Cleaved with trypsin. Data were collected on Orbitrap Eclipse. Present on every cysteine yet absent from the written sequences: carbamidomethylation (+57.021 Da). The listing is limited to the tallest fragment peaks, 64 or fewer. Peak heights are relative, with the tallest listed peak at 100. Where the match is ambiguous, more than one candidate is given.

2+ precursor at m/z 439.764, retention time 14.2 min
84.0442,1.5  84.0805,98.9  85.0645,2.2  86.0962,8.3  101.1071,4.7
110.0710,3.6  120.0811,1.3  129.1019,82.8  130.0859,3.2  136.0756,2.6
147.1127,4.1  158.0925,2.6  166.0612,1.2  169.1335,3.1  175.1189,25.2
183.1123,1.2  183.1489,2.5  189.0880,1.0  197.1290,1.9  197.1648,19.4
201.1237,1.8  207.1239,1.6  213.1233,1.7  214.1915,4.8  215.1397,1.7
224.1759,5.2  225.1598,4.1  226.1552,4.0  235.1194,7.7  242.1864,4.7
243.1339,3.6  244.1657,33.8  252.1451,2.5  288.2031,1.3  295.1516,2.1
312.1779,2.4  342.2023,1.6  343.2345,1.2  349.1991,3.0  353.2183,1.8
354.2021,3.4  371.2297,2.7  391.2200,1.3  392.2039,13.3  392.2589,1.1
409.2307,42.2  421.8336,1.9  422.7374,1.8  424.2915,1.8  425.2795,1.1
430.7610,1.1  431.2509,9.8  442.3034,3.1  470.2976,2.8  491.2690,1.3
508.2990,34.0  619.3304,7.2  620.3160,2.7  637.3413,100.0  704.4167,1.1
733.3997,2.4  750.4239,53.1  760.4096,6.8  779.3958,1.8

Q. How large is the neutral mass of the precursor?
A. 877.513 Da, which is the difference m/z − 1.00728 multiplied by 2.

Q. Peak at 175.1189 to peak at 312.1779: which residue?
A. The interval measures 137.0590 and matches histidine (H), residue mass 137.0589.

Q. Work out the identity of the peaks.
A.
84.0442  E-18 immonium
84.0805  K-17 immonium
86.0962  L/I immonium
101.1071  a1
110.0710  H immonium
158.0925  y1-17
169.1335  int VP-28
175.1189  y1
197.1290  int VP
207.1239  int PH-28
214.1915  a2
215.1397  int IE-28
224.1759  b2-18
225.1598  b2-17
235.1194  int PH
242.1864  b2
243.1339  int IE
295.1516  y2-17
312.1779  y2
342.2023  int IEV
343.2345  a3
353.2183  b3-18
354.2021  b3-17
371.2297  b3
391.2200  y3-18
392.2039  y3-17
409.2307  y3
430.7610  parent-18^2+
431.2509  parent-17^2+
442.3034  a4
470.2976  b4
491.2690  y4-17
508.2990  y4
619.3304  y5-18
620.3160  y5-17
637.3413  y5
733.3997  y6-17
750.4239  y6

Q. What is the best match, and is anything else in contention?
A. KIEVPHR [almost certain]

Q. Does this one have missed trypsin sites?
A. 1: after K1.